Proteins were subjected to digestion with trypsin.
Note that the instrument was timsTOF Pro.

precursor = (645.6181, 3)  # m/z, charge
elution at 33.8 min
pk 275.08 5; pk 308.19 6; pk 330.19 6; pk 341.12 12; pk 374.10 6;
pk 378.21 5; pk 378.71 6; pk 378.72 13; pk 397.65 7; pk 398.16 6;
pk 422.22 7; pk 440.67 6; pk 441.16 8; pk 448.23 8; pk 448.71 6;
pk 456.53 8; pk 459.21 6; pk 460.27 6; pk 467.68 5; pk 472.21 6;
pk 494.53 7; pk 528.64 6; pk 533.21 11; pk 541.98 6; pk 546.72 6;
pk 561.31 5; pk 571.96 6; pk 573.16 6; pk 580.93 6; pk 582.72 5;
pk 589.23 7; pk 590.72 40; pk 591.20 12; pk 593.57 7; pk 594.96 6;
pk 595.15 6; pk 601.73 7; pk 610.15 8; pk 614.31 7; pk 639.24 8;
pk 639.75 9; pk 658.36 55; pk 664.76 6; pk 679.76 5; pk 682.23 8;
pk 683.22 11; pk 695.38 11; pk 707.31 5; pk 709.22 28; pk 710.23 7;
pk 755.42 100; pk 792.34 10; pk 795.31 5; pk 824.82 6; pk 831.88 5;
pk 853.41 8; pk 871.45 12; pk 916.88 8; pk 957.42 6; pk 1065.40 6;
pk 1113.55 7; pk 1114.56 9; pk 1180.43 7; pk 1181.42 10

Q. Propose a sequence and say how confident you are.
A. NC(+57.02)HC(+57.02)HIGWDPPLC(+57.02)LR
Probability correct: 99%

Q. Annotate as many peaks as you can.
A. y3 (448.23); y4 (561.31); y5 (658.36); y6 (755.42); y6(2+) (378.21); y9 (1113.55); b2 (275.08); b5 (709.22); b8 (1065.40); b8(2+) (533.21); b9 (1180.43); b9(2+) (590.72); y7-NH3 (853.41); internal PPL (308.19); internal IGWD (472.21); y9 isotope (1114.56); b9 isotope (1181.42)

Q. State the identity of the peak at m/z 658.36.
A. The peak at m/z 658.36 comes from y5, that is, the last 5 residues (PLCLR), charge 1+.

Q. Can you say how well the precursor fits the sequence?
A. The theoretical m/z is 645.6239, which gives an error of -9.0 ppm.

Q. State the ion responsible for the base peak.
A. The signal at m/z 755.42 corresponds to y6, namely the last 6 residues (PPLCLR), charge 1+.

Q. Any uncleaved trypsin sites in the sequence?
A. It has none.